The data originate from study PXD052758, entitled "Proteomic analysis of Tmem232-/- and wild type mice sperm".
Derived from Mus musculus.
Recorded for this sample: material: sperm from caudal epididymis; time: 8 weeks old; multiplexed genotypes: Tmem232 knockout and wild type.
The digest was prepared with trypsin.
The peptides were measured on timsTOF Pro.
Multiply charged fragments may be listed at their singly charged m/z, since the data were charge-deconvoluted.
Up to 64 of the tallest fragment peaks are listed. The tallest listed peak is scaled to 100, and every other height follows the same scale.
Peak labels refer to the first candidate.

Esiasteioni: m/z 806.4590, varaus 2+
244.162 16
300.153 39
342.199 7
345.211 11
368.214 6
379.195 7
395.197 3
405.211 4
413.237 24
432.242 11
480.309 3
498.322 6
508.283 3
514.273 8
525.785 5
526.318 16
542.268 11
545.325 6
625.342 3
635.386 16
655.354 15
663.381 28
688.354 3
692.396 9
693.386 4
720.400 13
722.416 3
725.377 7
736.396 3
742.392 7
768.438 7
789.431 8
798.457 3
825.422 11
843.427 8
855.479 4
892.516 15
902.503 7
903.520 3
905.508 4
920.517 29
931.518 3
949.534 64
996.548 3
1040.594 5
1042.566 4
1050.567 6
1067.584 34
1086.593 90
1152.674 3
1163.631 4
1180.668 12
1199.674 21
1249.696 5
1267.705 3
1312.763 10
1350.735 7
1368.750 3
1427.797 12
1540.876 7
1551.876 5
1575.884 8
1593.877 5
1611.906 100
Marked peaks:
  244.162 y2+
  345.211 y3+
  432.242 y4+
  545.325 y5+
  692.396 y6+
  892.516 y8+
  949.534 y9+
  1086.593 y10+
  1199.674 y11+
  1312.763 y12+
  1427.797 y13+
  1540.876 y14+
  300.153 b3+
  413.237 b4+
  526.318 b5+
  663.381 b6+
  720.400 b7+
  920.517 b9+
  1067.584 b10+
  1180.668 b11+
  1267.705 b12+
  1368.750 b13+
  931.518 y9-H2O+
  789.431 b8-H2O+
  902.503 b9-H2O+
  1249.696 b12-H2O+
  625.342 b12-H2O++
  1350.735 b13-H2O+
  635.386 a6+
  1152.674 a11+
  1611.906 p+
  342.199 internal LDL
  405.211 internal GSLF
Hits:
* ALDLLHGSLFLSTPK	confident
Molecular formula: C75H122N18O21
Error: +0.2 ppm
Cleavages seen: 12 of 14
Source protein: L-lactate dehydrogenase C chain (Ldhc, P00342)
Protein positions: 62-76
Species: Mus musculus
Measured neutral mass: 1610.903 Da
Specificity: one end was not made by the enzyme
Residues whose order the peaks leave open: S8-L9, P14-K15